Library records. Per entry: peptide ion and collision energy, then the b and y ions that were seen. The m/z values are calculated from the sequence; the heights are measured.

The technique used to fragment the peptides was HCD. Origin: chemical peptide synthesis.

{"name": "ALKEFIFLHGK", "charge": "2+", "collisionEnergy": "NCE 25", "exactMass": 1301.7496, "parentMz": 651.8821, "peaks": [[559.821, 100, "y9^2"], [990.541, 67, "y8"], [861.498, 43, "y7"], [442.266, 29, "b4"], [601.346, 26, "y5"], [341.193, 21, "y3"], [714.430, 20, "y6"], [147.113, 19, "y1"], [204.134, 19, "y2"], [616.364, 18, "y10^2"], [454.277, 16, "y4"], [589.334, 10, "b5"], [1118.636, 10, "y9"], [702.419, 9, "b6"], [1099.630, 8, "b9"], [185.128, 6, "b2"], [550.319, 6, "b9^2"], [313.223, 5, "b3"]]}

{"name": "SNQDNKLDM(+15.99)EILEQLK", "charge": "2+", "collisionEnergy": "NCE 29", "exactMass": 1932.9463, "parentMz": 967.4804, "peaks": [[260.197, 100, "y2"], [517.298, 90, "y4"], [1247.655, 75, "y10"], [630.382, 71, "y5"], [1134.571, 71, "y9"], [1304.579, 71, "b11"], [388.255, 66, "y3"], [147.113, 63, "y1"], [915.417, 56, "b8"], [800.390, 53, "b7"], [745.400, 49, "y12^2"], [652.793, 42, "b11^2"], [1019.544, 41, "y8"], [1546.705, 40, "b13"], [1417.663, 37, "b12"], [202.082, 36, "b2"], [445.168, 34, "b4"], [872.509, 32, "y7"], [1191.495, 32, "b10"], [559.211, 27, "b5"], [596.251, 27, "b10^2"], [866.943, 27, "y14^2"], [1375.750, 26, "y11"], [330.141, 25, "b3"], [687.306, 25, "b6"], [1604.820, 25, "y13"], [894.428, 22, "b15^2"], [743.466, 21, "y6"], [837.886, 21, "b14^2"], [1489.793, 21, "y12"], [773.856, 19, "b13^2"], [802.914, 16, "y13^2"], [923.964, 16, "y15^2"]]}

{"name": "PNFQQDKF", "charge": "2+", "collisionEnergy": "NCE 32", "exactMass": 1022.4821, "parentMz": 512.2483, "peaks": [[166.086, 100, "y1"], [212.103, 88, "b2"], [926.437, 68, "y7"], [294.181, 50, "y2"], [812.394, 45, "y6"], [359.171, 35, "b3"], [730.315, 32, "b6"], [487.230, 24, "b4"], [409.208, 18, "y3"], [537.267, 17, "y4"], [615.289, 15, "b5"]]}

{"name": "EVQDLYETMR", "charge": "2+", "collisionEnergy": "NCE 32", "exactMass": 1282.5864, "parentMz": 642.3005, "peaks": [[699.313, 100, "y5"], [927.424, 78, "y7"], [1055.483, 50, "y8"], [536.250, 45, "y4"], [812.397, 44, "y6"], [407.207, 30, "y3"], [357.177, 28, "b3"], [175.119, 20, "y1"], [229.118, 12, "b2"], [306.159, 8, "y2"]]}

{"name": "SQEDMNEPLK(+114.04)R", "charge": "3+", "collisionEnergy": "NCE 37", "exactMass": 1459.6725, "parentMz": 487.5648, "peaks": [[627.394, 100, "y4"], [216.098, 25, "b2"], [175.119, 22, "y1"], [530.341, 22, "y3"], [417.257, 17, "y2"], [314.200, 13, "y4^2"], [756.436, 12, "y5"], [460.167, 10, "b4"], [870.479, 9, "y6"], [345.140, 4, "b3"], [591.208, 2, "b5"], [705.251, 1, "b6"]]}

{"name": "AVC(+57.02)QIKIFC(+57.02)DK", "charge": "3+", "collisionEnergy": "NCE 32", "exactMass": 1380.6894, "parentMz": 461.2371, "peaks": [[606.299, 100, "y9^2"], [569.239, 50, "y4"], [682.323, 39, "y5"], [422.170, 36, "y3"], [147.113, 35, "y1"], [810.418, 33, "y6"], [171.113, 26, "b2"], [262.140, 26, "y2"], [923.502, 26, "y7"], [655.833, 17, "y10^2"], [405.713, 5, "y6^2"], [1051.560, 5, "y8"], [462.255, 4, "y7^2"], [526.284, 4, "y8^2"], [331.143, 3, "b3"], [560.786, 3, "b9^2"], [459.202, 2, "b4"], [572.286, 2, "b5"]]}

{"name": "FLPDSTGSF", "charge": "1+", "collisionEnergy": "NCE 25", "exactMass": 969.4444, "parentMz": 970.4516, "peaks": [[710.299, 100, "y7"], [805.373, 6, "b8"], [661.319, 4, "b6"], [261.160, 3, "b2"], [498.219, 3, "y5"], [718.341, 3, "b7"], [823.383, 3, "y8"], [560.271, 2, "b5"]]}

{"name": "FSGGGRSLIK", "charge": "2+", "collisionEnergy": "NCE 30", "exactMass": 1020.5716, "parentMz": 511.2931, "peaks": [[787.478, 100, "y8"], [875.473, 80, "b9"], [874.510, 75, "y9"], [437.759, 65, "y9^2"], [147.113, 55, "y1"], [762.389, 40, "b8"], [394.243, 35, "y8^2"], [235.108, 30, "b2"], [260.197, 15, "y2"], [730.457, 10, "y7"], [381.698, 5, "b8^2"]]}

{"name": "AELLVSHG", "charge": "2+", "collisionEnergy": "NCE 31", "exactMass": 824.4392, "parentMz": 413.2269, "peaks": [[201.087, 100, "b2"], [300.130, 89, "y3"], [213.098, 76, "y2"], [399.199, 57, "y4"], [512.283, 45, "y5"], [625.367, 35, "y6"], [314.171, 14, "b3"], [377.708, 9, "y7^2"], [754.409, 5, "y7"]]}